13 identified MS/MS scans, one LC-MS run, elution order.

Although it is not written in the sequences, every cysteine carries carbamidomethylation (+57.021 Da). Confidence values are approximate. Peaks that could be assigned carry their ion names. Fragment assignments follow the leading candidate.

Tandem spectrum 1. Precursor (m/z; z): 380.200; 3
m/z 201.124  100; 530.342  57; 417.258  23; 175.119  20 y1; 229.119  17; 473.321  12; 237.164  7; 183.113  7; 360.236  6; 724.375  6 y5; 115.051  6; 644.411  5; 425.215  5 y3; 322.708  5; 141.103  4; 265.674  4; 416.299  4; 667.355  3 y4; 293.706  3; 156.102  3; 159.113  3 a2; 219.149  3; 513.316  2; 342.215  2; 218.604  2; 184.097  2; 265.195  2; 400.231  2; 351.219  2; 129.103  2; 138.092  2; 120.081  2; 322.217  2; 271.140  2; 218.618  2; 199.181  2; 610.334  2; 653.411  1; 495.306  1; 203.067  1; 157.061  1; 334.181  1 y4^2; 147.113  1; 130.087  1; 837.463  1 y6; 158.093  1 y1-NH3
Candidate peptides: {"VSDLGK[GG]SYR": "strong"}
PTMs: a diglycine remnant of ubiquitin on K6
Chemical formula: C48H79N15O17
Calculated monoisotopic mass: 1137.5778 Da
Explained intensity: 12%
Bonds covered: 5 of 8
Source protein: Conserved oligomeric Golgi complex subunit 5 (COG5, Q9UP83)

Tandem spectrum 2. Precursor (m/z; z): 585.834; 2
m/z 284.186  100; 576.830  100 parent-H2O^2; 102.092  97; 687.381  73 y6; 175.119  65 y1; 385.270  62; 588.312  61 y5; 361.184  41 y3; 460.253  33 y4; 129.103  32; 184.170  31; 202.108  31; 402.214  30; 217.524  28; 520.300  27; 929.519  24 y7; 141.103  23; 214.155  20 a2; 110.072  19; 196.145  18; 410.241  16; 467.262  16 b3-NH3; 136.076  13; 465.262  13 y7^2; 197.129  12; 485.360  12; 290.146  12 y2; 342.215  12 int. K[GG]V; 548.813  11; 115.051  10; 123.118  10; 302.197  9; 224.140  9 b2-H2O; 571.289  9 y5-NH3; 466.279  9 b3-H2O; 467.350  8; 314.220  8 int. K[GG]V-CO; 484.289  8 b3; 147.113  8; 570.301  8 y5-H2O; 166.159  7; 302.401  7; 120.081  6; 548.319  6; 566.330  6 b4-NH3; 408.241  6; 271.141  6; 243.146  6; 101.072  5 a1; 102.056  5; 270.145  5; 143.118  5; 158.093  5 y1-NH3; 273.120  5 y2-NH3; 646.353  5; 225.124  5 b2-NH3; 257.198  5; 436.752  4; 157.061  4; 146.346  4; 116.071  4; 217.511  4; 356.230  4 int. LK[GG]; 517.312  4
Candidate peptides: {"QLK[GG]VQVADR": "very strong"}
PTMs: a diglycine remnant of ubiquitin on K3
Chemical formula: C49H87N17O16
Calculated monoisotopic mass: 1169.6517 Da
Explained intensity: 44%
Bonds covered: 7 of 8
Source protein: Phosphoacetylglucosamine mutase (PGM3, O95394)

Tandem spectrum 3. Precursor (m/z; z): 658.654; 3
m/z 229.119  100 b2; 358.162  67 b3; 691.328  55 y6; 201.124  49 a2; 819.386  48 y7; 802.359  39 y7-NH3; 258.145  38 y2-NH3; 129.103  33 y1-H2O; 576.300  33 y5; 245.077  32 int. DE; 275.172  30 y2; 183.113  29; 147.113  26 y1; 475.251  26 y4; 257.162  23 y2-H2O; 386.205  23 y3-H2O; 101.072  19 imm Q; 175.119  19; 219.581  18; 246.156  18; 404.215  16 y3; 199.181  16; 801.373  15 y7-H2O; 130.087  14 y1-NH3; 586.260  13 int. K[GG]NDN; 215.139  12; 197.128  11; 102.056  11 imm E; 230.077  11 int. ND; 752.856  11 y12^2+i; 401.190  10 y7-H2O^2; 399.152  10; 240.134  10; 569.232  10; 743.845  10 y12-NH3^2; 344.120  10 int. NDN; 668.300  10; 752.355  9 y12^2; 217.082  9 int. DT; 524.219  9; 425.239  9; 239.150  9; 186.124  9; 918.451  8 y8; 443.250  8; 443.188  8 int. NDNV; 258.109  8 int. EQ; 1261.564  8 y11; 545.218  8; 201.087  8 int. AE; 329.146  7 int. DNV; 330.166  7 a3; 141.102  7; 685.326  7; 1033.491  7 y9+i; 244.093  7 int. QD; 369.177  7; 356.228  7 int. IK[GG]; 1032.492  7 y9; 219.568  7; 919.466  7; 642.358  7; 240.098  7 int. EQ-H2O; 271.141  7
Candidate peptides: {"IDEIK[GG]NDNVQDTAEQK": "very strong"}
PTMs: a diglycine remnant of ubiquitin on K5
Chemical formula: C80H132N24O34
Calculated monoisotopic mass: 1972.9338 Da
Explained intensity: 77%
Bonds covered: 13 of 15
Source protein: Tumor necrosis factor receptor superfamily member 6 (FAS, P25445)

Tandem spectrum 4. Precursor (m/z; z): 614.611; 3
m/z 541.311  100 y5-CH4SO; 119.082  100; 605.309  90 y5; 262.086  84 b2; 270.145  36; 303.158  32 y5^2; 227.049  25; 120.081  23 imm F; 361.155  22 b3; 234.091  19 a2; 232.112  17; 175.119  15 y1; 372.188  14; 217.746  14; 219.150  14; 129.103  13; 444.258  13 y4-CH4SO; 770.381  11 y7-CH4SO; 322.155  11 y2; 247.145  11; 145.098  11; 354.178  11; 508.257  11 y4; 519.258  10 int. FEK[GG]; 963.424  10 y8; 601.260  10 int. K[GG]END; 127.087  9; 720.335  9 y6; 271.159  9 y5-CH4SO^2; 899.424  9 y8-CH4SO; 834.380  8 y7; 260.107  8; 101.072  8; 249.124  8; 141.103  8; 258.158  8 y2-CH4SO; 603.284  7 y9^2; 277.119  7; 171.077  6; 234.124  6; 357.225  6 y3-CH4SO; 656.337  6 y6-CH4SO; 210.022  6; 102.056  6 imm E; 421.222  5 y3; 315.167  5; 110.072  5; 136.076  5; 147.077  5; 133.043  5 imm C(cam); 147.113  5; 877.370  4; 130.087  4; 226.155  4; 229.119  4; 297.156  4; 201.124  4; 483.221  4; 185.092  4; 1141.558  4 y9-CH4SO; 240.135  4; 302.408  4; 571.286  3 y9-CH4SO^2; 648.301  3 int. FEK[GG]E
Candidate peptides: {"TCVFEK[GG]ENDPSVM[Oxidation]R": "very strong"}
PTMs: a diglycine remnant of ubiquitin on K6 and oxidation on M13
Chemical formula: C75H120N22O28S2
Calculated monoisotopic mass: 1840.8084 Da
Explained intensity: 58%
Bonds covered: 11 of 13
Source protein: Acetyl-CoA carboxylase 1 (ACACA, Q13085)

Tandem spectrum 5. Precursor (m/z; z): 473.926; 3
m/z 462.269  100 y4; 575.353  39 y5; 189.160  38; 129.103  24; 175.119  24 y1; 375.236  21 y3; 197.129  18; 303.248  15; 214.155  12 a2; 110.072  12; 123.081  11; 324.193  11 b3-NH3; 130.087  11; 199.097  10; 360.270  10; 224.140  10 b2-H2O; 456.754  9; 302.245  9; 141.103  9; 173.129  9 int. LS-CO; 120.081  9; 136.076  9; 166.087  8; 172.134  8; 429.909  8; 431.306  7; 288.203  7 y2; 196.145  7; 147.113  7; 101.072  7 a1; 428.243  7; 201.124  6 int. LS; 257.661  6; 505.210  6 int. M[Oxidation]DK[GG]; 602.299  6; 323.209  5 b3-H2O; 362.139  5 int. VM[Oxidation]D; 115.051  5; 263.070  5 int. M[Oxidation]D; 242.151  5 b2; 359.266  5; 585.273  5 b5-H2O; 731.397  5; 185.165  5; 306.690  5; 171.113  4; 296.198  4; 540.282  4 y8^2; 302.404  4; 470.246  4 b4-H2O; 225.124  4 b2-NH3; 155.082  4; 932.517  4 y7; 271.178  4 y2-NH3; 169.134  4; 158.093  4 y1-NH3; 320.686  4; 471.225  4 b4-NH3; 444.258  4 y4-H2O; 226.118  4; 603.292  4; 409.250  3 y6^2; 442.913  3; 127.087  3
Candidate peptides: {"QLVM[Oxidation]DK[GG]LSSIR": "very strong"}
PTMs: oxidation on M4 and a diglycine remnant of ubiquitin on K6
Chemical formula: C59H106N18O20S
Calculated monoisotopic mass: 1418.7551 Da
Explained intensity: 49%
Bonds covered: 9 of 10
Source protein: Fanconi anemia group D2 protein (FANCD2, Q9BXW9)

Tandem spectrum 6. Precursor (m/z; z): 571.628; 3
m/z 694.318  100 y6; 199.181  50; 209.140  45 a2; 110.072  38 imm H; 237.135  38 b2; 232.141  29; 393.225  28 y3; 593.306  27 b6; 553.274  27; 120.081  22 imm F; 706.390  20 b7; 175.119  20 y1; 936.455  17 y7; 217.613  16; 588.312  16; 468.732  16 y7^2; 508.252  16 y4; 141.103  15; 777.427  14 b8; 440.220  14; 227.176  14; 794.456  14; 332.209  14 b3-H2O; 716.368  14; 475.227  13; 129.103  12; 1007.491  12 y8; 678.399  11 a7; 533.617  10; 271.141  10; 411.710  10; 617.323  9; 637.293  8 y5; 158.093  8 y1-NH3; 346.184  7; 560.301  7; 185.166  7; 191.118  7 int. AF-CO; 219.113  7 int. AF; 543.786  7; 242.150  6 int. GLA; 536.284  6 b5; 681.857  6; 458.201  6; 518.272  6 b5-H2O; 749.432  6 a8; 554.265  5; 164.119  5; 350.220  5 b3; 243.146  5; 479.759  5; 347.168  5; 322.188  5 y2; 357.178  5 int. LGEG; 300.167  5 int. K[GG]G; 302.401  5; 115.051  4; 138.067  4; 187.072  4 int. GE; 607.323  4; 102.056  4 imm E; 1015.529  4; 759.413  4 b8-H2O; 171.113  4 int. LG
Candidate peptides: {"HVLGEGLAK[GG]GEDAFR": "very strong"}
PTMs: a diglycine remnant of ubiquitin on K9
Chemical formula: C74H117N23O24
Calculated monoisotopic mass: 1711.8642 Da
Explained intensity: 59%
Bonds covered: 12 of 14
Source protein: Probable helicase with zinc finger domain (HELZ, P42694)

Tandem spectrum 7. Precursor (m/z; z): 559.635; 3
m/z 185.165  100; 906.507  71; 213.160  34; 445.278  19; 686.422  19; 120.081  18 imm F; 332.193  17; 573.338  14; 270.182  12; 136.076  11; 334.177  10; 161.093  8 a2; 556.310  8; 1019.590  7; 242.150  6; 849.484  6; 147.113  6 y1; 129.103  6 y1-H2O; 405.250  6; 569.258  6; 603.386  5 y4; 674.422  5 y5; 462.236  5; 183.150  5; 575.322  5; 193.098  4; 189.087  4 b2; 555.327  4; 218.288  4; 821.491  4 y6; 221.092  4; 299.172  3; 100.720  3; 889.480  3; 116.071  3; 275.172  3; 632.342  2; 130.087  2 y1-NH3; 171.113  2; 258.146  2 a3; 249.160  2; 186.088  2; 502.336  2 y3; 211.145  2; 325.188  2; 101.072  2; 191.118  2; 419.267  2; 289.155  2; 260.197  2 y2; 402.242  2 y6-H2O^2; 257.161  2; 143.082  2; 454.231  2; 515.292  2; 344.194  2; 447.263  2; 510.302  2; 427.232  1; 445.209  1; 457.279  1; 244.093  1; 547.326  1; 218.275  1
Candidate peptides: {"TSPLNEDVFATK[GG]IK": "strong"}
PTMs: a diglycine remnant of ubiquitin on K12
Chemical formula: C74H121N19O25
Calculated monoisotopic mass: 1675.8781 Da
Explained intensity: 14%
Bonds covered: 7 of 13
Source protein: Period circadian protein homolog 3 (PER3, P56645)
Apparently also in the isolation window: VLGYIQLGQK [z=2] - b2 213.160, b3 270.182, y2 275.172, y3 332.193, y4 445.278, y5 573.338, y6 686.422, y7 849.484, y8 906.507, y9 1019.590

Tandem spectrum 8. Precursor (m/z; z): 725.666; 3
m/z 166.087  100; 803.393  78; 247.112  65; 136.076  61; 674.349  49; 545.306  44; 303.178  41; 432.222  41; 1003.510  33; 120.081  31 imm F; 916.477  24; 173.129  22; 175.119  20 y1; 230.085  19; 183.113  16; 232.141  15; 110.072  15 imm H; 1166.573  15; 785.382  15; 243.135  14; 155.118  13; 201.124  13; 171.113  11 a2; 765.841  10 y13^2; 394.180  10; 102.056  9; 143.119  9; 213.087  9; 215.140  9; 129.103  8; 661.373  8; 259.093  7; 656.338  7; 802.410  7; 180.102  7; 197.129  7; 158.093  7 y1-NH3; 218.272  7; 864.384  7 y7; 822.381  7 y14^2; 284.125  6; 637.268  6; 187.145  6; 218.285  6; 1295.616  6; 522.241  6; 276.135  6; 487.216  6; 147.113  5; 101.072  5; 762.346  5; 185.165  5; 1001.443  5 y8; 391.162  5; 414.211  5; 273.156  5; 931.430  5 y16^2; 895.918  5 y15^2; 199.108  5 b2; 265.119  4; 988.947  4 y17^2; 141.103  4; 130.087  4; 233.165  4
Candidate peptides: {"TPDAFISSFAHHASCHFSR": "strong"}
PTMs: only the fixed ones
Chemical formula: C96H135N29O28S
Calculated monoisotopic mass: 2173.9752 Da
Explained intensity: 13%
Bonds covered: 8 of 18
Source protein: Mucosa-associated lymphoid tissue lymphoma translocation protein 1 (MALT1, Q9UDY8)

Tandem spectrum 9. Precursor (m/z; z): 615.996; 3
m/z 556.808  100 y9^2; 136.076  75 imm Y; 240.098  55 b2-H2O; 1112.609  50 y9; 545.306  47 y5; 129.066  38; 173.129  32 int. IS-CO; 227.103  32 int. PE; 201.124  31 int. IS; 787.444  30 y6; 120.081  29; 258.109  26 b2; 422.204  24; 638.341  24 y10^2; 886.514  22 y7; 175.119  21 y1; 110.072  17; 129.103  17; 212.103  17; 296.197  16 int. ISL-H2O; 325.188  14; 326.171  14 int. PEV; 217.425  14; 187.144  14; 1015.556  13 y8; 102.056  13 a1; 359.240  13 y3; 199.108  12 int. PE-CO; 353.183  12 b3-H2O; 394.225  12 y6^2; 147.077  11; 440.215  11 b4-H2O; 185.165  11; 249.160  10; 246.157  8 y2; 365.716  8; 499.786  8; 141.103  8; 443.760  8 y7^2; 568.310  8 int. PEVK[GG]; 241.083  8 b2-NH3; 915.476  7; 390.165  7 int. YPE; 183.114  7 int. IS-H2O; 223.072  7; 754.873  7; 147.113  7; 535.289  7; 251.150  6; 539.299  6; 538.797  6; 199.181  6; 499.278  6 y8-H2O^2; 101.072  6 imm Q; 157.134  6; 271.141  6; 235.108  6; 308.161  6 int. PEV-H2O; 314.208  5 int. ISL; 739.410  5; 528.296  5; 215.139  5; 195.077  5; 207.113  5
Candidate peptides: {"EQISLYPEVK[GG]GEIAR": "very strong"}
PTMs: a diglycine remnant of ubiquitin on K10
Chemical formula: C81H132N22O27
Calculated monoisotopic mass: 1844.9632 Da
Explained intensity: 68%
Bonds covered: 10 of 14
Source protein: NADH dehydrogenase [ubiquinone] 1 alpha subcomplex assembly factor 4 (NDUFAF4, Q9P032)

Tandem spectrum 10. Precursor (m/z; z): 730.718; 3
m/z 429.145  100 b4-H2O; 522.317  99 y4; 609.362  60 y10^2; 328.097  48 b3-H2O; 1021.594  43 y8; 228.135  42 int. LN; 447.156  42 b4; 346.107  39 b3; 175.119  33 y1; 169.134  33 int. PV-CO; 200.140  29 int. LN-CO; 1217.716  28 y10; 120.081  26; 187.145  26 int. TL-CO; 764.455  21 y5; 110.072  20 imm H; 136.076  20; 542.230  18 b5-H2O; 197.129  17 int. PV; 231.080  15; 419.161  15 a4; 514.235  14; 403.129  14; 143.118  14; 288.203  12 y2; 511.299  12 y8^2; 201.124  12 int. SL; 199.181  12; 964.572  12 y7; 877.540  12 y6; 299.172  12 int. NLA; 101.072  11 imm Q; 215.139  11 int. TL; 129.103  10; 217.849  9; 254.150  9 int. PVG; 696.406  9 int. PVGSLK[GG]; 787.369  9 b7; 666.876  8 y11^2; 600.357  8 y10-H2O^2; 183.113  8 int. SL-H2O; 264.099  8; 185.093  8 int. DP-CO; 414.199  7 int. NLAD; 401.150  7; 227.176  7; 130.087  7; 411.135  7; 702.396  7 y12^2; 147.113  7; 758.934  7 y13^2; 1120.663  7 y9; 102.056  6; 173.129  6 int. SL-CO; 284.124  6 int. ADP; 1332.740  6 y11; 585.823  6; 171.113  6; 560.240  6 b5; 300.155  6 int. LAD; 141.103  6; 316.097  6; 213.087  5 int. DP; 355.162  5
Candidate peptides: {"[Gln->pyro-Glu]-QSM[Oxidation]TLNLADPVGSLK[GG]PHLR": "very strong"}
PTMs: cyclisation to pyroglutamate on the N-terminus, oxidation on M3 and a diglycine remnant of ubiquitin on K15
Chemical formula: C94H156N28O30S
Calculated monoisotopic mass: 2189.1263 Da
Explained intensity: 81%
Bonds covered: 15 of 18
Source protein: Transcription factor Jun (JUN, P05412)

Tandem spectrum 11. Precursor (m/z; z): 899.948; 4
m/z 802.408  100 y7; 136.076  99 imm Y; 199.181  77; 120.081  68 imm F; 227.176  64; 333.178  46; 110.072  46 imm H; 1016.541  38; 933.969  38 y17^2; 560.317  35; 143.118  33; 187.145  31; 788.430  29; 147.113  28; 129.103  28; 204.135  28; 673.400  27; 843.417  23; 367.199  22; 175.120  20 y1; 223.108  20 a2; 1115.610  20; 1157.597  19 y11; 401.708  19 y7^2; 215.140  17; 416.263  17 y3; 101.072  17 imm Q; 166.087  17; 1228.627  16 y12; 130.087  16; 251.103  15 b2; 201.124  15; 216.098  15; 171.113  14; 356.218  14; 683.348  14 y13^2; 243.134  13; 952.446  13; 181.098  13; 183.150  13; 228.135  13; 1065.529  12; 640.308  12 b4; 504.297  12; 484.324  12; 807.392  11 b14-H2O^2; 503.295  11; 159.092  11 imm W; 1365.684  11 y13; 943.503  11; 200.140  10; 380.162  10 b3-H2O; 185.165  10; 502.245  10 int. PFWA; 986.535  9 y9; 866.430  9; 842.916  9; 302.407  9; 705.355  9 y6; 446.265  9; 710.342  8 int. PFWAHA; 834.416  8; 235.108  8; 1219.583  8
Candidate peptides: {"YSFK[GG]GPHLVQSDGTVPFWAHAGNAIPSSDQIR": "strong"}
PTMs: a diglycine remnant of ubiquitin on K4
Chemical formula: C162H238N46O48
Calculated monoisotopic mass: 3595.7597 Da
Explained intensity: 42%
Bonds covered: 11 of 31
Source protein: Protein ERGIC-53 (LMAN1, P49257)

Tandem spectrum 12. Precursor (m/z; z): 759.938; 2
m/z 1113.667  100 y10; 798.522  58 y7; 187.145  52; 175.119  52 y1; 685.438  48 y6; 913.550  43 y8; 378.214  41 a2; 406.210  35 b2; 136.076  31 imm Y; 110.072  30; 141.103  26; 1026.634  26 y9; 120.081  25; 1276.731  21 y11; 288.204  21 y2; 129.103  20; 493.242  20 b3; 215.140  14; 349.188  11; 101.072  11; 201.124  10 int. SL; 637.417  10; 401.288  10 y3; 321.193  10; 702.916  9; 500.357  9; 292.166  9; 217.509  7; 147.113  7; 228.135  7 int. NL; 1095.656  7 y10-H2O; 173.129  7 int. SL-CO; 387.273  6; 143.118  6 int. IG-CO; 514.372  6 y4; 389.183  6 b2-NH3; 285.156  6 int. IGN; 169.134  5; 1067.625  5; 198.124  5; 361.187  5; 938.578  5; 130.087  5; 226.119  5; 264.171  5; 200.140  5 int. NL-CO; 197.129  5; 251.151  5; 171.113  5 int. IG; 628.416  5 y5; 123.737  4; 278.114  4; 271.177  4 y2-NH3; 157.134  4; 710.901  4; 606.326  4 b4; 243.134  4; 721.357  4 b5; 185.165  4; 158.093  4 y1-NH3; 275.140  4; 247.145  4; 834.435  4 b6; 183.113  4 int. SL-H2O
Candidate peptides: {"K[GG]YSLDIGNLLLR": "very strong"}
PTMs: a diglycine remnant of ubiquitin on K1
Chemical formula: C68H115N19O20
Calculated monoisotopic mass: 1517.8566 Da
Explained intensity: 64%
Bonds covered: 11 of 11
Source protein: Phospholipid-transporting ATPase IK (ATP8B3, O60423)

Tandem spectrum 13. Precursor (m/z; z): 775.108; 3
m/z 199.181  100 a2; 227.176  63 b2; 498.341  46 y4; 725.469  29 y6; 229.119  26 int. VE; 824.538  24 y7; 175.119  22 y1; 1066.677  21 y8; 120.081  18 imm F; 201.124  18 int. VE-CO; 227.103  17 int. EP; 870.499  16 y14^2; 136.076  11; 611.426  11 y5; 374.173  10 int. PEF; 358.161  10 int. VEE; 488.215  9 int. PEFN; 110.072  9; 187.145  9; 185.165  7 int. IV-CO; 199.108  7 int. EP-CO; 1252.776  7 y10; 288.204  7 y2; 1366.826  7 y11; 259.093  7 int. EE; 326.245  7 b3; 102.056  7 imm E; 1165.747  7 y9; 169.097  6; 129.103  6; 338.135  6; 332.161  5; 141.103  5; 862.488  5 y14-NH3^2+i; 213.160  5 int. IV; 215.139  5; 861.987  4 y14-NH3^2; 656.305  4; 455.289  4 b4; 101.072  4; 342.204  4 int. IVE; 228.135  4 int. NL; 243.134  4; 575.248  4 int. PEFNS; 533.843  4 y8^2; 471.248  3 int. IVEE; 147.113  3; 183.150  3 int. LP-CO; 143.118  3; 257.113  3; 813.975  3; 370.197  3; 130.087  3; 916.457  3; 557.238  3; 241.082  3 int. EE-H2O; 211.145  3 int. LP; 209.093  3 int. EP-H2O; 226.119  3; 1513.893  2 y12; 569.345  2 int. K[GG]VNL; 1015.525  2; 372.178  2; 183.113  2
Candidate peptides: {"LIVEEPEFNSVK[GG]VNLPIIR": "very strong"}
PTMs: a diglycine remnant of ubiquitin on K12
Chemical formula: C106H175N27O31
Calculated monoisotopic mass: 2322.2947 Da
Explained intensity: 84%
Bonds covered: 15 of 18
Source protein: Adhesion G-protein coupled receptor V1 (ADGRV1, Q8WXG9)

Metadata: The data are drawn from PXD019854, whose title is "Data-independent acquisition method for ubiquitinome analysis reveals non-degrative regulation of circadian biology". The biological source of the sample is Homo sapiens. The study develops a data-independent acquisition workflow for antibody-enriched diGly (ubiquitin remnant) peptides and applies it to TNF signaling and the circadian ubiquitinome in human cell lines. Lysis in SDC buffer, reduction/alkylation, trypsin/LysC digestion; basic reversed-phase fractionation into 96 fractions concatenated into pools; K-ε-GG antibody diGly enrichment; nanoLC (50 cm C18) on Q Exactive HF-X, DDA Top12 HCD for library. Sample conditions: strain: U2OS; material: cells; treatment: MG132 (proteasome inhibitor); dose: 10 µM; time: 4 h; medium: DMEM with 10% fetal bovine serum; extract: diGly (K-ε-GG) antibody enrichment; fraction: pool P2. Digestion enzyme: trypsin. The fragmentation method was HCD.